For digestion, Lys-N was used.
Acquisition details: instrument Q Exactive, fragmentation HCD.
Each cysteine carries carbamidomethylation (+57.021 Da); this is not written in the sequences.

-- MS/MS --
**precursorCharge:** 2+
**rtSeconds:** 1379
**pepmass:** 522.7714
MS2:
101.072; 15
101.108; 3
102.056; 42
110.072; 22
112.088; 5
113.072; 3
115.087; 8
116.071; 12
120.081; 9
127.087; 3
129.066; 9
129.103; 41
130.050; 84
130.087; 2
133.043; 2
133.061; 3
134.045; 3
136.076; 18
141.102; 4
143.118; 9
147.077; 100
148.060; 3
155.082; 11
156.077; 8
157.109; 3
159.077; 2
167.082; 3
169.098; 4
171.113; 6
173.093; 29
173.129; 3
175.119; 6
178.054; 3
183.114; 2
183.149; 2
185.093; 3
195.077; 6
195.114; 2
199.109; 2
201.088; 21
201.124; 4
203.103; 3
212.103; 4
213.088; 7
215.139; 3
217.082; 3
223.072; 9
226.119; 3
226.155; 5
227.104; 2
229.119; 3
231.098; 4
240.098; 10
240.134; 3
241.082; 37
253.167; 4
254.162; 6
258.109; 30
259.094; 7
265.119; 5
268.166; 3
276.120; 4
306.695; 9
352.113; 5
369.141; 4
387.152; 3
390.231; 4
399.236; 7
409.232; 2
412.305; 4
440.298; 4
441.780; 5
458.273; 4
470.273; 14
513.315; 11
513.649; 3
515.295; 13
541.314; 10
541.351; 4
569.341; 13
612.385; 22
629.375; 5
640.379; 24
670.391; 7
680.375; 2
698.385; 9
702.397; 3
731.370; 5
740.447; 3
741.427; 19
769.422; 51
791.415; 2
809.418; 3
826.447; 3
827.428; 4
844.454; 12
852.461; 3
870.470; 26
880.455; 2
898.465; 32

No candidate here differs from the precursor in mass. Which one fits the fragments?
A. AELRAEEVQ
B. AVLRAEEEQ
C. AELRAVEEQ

Option: C; peptide: AELRAVEEQ. Per candidate, the matched b and y ions number 7 for A, 7 for B and 10 for C.

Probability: 99%
Marked peaks:
ion	m/z
y1	147.08
y1-NH3	130.05
b7	769.42
Imm-E	102.06
b8	898.47
y2-H2O	258.11
a2	173.09
a8	870.47
b6	640.38
a6	612.39
b2	201.09
a7	741.43
Imm-Q	101.07
b4	470.27
y7	844.45
a5	513.32
b5	541.31
y1-H2O	129.07
int AV-CO	143.12
int ELR	399.24
y2-NH3	259.09
int AV	171.11
Imm-R-NH3	112.09
y6	731.37
y7-NH3	827.43
int VE-CO	201.12
y2	276.12
int LRAV	440.30
y7-H2O	826.45
y3-H2O	387.15
int VE	229.12
b8-H2O	880.46